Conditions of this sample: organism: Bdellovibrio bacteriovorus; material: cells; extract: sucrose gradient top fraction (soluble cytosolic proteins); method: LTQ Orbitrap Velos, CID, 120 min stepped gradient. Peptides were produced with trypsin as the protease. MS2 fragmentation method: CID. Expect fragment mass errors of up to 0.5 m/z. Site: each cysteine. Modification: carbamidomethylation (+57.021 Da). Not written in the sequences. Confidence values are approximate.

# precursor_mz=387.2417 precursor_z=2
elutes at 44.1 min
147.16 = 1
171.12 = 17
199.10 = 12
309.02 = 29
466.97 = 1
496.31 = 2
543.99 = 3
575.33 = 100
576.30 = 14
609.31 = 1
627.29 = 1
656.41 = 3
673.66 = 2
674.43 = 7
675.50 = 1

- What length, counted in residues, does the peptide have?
  It has 7 residues.

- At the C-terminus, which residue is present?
  K, lysine.

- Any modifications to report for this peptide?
  None to report.

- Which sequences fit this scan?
  1) VVSEVIK	0.98

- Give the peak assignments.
  y1 147.16, y5 575.33, y6 674.43, b2 199.10, y6-H2O 656.41, b5-H2O 496.31, b6-H2O 609.31, a2 171.12, y5 isotope 576.30, y6 isotope 675.50

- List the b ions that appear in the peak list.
  b2.